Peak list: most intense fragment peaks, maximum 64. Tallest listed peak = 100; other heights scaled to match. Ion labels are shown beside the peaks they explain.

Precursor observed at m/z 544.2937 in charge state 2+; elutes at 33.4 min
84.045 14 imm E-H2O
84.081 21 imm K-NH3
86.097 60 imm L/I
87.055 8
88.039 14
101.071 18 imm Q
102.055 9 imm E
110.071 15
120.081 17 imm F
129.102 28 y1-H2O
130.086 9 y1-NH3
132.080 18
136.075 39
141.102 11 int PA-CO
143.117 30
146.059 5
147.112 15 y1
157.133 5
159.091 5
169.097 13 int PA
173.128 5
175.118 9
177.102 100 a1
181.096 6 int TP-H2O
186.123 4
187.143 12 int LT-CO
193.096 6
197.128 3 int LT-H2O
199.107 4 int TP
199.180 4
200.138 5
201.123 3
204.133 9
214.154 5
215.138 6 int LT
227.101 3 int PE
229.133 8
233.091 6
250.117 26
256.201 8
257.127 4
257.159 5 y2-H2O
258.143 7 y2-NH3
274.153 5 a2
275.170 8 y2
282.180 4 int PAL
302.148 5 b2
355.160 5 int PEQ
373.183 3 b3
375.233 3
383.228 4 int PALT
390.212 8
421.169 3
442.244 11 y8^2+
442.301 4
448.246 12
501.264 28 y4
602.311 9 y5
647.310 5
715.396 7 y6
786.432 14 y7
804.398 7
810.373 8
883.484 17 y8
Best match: (+57.02)-FPALTPEQK - 85%
Mods: carbamidomethylation on the N-terminus; Molecular formula: C50H78N12O15; Theoretical neutral mass: 1086.5710 Da; Mass error: +1.7 ppm; Bond coverage: 7 of 8; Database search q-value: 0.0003; Measured neutral mass: 1086.573 Da; Stretches of unproven order: P6-E7

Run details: Digest: trypsin. The spectra were recorded with HCD fragmentation.